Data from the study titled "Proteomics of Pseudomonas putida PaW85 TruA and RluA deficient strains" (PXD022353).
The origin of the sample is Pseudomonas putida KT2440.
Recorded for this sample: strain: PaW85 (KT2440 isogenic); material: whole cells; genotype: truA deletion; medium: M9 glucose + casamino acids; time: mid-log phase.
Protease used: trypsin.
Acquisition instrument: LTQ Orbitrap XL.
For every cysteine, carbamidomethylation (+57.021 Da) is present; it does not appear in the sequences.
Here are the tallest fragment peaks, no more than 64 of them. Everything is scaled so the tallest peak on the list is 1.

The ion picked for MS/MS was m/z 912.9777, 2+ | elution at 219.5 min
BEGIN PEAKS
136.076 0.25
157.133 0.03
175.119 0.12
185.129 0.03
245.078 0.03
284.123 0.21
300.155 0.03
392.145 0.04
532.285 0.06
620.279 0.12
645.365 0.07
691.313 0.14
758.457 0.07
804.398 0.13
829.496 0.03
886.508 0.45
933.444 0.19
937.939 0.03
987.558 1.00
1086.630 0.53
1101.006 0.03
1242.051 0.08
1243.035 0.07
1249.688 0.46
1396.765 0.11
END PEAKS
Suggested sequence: LADEFYVTGAIINAATR
Assignment confidence: 99%
Modified residues: none
Formula: C82H129N21O26
Precursor error: -0.5 ppm
Matched intensity: 77%
Bonds covered: 12 of 16
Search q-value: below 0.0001
Source protein: Tetratricopeptide repeat protein (PP_1787, Q88LY9)
Observed mass: 1823.941 Da
Fragment assignments:
BEGIN PEAKS
136.076 0.25 immonium Y
157.133 0.03 a2
175.119 0.12 y1
185.129 0.03 b2
245.078 0.03 internal DE
284.123 0.21 unassigned
300.155 0.03 b3
392.145 0.04 internal DEF
532.285 0.06 y5
620.279 0.12 unassigned
645.365 0.07 y6
691.313 0.14 unassigned
758.457 0.07 y7
804.398 0.13 unassigned
829.496 0.03 y8
886.508 0.45 y9
933.444 0.19 unassigned
937.939 0.03 unassigned
987.558 1.00 y10
1086.630 0.53 y11
1101.006 0.03 unassigned
1242.051 0.08 unassigned
1243.035 0.07 unassigned
1249.688 0.46 y12
1396.765 0.11 y13
END PEAKS